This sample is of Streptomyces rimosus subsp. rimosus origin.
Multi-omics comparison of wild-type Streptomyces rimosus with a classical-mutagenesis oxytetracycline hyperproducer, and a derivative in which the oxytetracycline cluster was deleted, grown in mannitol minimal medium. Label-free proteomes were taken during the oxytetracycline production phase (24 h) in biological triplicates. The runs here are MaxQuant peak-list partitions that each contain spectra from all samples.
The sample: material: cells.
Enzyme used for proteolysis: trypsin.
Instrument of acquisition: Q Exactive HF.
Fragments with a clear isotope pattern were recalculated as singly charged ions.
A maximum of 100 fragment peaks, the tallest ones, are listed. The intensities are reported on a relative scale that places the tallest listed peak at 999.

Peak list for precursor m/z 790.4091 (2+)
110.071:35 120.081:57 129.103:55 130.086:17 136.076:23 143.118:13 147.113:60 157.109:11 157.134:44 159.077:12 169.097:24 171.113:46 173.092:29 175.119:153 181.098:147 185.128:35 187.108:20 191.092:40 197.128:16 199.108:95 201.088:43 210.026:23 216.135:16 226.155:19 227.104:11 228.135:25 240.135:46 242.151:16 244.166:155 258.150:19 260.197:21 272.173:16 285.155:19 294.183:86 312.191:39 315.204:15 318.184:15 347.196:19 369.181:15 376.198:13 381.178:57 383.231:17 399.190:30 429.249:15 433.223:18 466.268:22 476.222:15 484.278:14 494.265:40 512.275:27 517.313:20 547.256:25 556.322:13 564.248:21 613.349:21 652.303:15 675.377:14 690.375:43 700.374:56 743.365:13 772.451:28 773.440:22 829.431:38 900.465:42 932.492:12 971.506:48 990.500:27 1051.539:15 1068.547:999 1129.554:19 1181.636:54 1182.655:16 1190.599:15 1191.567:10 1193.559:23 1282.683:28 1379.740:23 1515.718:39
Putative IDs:
  AEPTLPAAESGPAAAAR | 0.99
Elemental formula: C67H110N20O24 | Monoisotopic mass: 1578.8002 Da | Intensity explained: 63% | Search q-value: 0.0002 | Protein match: HTH-type transcriptional repressor NicS (nicS2, A0ABY3ZCK3) | Location: 199-215 | Protein's organism: Streptomyces rimosus | Measured neutral mass: 1578.804 Da
Peak identities: 1068.55 y12, 175.12 y1, 181.10 PT-H2O internal, 199.11 PT internal, 381.18 b4-H2O, 700.37 y8, 1181.64 y13, 971.51 y11, 171.11 PT-CO internal, 240.14 PAA internal, 201.09 b2, 690.38 y15(2+), 900.47 y10, 494.27 b5-H2O, 829.43 y9, 399.19 b4, 173.09 a2, 1282.68 y14, 512.28 b5, 169.10 PA internal, 1379.74 y15, 613.35 y7, 285.16 AAAA internal, 383.23 TLPA internal, 369.18 PAAE internal, 1051.54 y12-NH3, 484.28 a5, 556.32 y6, 227.10 EP internal, 157.11 y1-H2O